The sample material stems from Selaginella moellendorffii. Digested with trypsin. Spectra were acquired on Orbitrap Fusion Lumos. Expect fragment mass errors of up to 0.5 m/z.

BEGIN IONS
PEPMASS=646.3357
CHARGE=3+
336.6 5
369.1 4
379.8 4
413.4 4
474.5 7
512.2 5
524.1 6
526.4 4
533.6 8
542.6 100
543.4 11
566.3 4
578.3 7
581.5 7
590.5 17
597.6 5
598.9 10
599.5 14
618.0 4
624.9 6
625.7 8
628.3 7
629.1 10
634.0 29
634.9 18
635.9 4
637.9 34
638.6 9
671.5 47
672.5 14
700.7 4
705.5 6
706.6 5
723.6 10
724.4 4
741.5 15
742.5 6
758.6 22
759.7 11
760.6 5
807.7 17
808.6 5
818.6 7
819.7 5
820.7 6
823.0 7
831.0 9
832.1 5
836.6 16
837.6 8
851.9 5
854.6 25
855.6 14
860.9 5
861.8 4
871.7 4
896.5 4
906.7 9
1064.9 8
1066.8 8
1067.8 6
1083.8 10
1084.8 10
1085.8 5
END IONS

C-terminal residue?
Lysine [K].

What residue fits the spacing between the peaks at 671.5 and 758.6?
That is a gap of 87.1, so it matches serine (S) (residue mass 87.0).

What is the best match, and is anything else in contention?
FETLSYLPDLSPDQIAK (almost certain, 99%)

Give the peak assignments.
| m/z | ion |
|---|---|
| 379.8 | y7^2 |
| 542.6 | y10^2 |
| 598.9 | y11^2 |
| 634.0 | b11^2 |
| 671.5 | y6 |
| 672.5 | y6 iso1 |
| 741.5 | b6 |
| 742.5 | b6 iso1 |
| 758.6 | y7 |
| 759.7 | y7 iso1 |
| 831.0 | y15^2 |
| 836.6 | b7-18 |
| 837.6 | b7-18 iso1 |
| 854.6 | b7 |
| 855.6 | b7 iso1 |
| 871.7 | y8 |
| 1066.8 | b9 |
| 1067.8 | b9 iso1 |
| 1083.8 | y10 |

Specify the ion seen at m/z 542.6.
The identity of the m/z 542.6 peak is y10^2: the last 10 residues (PDLSPDQIAK), charge 2+.

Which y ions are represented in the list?
y6, y7, y8, y10, y11 and y15.